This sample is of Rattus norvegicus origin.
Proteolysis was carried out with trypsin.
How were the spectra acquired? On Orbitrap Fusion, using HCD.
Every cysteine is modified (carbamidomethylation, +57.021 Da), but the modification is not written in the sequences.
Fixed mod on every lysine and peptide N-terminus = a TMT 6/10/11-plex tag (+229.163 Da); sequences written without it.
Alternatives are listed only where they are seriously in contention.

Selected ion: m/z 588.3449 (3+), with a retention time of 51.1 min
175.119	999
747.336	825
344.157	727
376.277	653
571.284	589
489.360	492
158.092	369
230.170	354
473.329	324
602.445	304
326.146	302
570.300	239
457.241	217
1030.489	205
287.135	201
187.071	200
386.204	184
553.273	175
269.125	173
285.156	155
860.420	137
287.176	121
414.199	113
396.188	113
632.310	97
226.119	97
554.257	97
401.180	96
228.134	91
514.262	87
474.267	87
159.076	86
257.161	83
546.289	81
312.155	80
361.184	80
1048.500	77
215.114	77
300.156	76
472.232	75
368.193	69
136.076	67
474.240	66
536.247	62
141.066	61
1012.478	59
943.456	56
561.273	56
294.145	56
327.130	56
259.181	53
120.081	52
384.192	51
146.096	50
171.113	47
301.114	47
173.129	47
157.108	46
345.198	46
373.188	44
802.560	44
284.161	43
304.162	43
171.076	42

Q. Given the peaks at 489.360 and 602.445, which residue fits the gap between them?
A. The interval measures 113.085 and matches leucine or isoleucine (L/I), residue mass 113.084.

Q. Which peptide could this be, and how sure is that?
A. EDSADITSILLK - 99%

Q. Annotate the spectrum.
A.
230.170 → tag ion
300.156 → int. ADI
376.277 → y1+
474.240 → b2+
489.360 → y2+
561.273 → b3+
602.445 → y3+
632.310 → b4+
747.336 → b5+
802.560 → y5+
860.420 → b6+
943.456 → b7-H2O+
1030.489 → b8-H2O+
1048.500 → b8+

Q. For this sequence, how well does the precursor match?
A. Taking 588.3449 as the calculated m/z, the error equals -0.1 ppm.

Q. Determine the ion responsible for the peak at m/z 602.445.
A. The signal at m/z 602.445 is annotated y3+: the last 3 residues (LLK), charge 1+.

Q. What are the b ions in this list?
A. b2, b3, b4, b5, b6 and b8.

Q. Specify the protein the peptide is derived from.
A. E3 ubiquitin-protein ligase HACE1 (Hace1, D3ZBM7), residues 383 to 394 (other genes whose proteins hold it: 1).